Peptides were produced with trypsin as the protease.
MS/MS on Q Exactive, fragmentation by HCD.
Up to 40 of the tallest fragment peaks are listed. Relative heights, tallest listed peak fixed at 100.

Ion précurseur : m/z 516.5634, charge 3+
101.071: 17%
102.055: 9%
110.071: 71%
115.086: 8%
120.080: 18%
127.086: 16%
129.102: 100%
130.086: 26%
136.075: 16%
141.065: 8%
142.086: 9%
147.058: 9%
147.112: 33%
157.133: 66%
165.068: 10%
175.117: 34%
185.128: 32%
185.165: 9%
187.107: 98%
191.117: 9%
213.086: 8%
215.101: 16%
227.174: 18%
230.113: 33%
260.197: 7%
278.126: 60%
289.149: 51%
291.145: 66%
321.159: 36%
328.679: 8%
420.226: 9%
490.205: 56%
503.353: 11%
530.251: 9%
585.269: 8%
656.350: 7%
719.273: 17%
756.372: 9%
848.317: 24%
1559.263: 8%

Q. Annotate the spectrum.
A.
y_1 +K 147.112
y_2 +C(pam) 321.159
y_3 +V 420.226
y_5 +HV 656.350
y_5++ 328.679
b_2 +DV 215.101
y_1-H2O 129.102
y_1-NH3 130.086
y_10-NH3++ 585.269
a_2 187.107
immonium Q 101.071
immonium E 102.055
immonium H 110.071

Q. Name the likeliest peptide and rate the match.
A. DVM(ox)QGTDEHVVC(pam)K
Certainty: high

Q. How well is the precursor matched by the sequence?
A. A theoretical m/z of 516.5658 puts the error at -4.7 ppm.

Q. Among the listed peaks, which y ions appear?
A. y1, y2, y3 and y5.

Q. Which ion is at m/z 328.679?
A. m/z 328.679, ion y_5++, the last 5 residues (HVVCK), charge 2+.

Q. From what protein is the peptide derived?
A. Immunoglobulin heavy constant mu (IGHM, P01871, Homo sapiens), residues 77 to 89.